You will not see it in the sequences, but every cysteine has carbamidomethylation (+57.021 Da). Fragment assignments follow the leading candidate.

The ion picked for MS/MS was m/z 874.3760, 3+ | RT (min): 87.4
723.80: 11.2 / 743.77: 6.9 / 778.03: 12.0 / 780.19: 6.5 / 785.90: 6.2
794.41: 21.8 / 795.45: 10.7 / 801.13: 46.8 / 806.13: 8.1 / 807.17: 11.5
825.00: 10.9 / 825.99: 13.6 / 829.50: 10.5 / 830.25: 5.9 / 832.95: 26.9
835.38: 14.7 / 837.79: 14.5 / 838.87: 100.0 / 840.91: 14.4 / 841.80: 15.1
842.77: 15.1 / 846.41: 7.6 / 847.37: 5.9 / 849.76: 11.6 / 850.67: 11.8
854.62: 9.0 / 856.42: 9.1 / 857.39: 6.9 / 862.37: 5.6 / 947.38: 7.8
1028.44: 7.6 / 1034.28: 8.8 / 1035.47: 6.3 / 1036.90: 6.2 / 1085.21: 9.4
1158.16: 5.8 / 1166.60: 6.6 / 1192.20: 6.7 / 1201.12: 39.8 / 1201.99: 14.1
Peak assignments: b13²⁺ = 743.77, b14²⁺ = 794.41, b15²⁺ or b16-H3PO4²⁺ = 837.79, precursor-H3PO4³⁺ = 841.80, y9 = 947.38, b19²⁺ = 1028.44, b20²⁺ = 1085.21, b21²⁺ = 1166.60, b22-H2O²⁺ = 1201.12
Candidate: DKEETEGNES(+79.97)SEATSPVNAIYSLA
Conf.: 30%
Runners-up: DKEETEGNESS(+79.97)EATSPVNAIYSLA (confidence 30%); DKEET(+79.97)EGNESSEATSPVNAIYSLA (confidence 10%); DKEETEGNESSEATS(+79.97)PVNAIYSLA (confidence 10%)
Protein match: Neurofascin (Nfasc, Q810U3)
Species: Mus musculus
Precursor neutral mass: 2620.106 Da

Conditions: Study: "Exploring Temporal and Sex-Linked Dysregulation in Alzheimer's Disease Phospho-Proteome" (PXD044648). The material is from Mus musculus. Global hippocampal phosphoproteome profiling of the 5XFAD familial Alzheimer's disease mouse model versus wild-type mice across three ages (three, six and nine months) with equal numbers of males and females. These runs belong to the nine-month time point. Experimental condition: material: hippocampus; time: 9 months of age; extract: TiO2-enriched phosphopeptides. Enzyme: trypsin. Instrument: LTQ Orbitrap Elite, CID. Fragment masses are of low resolution, good to about 0.5 m/z.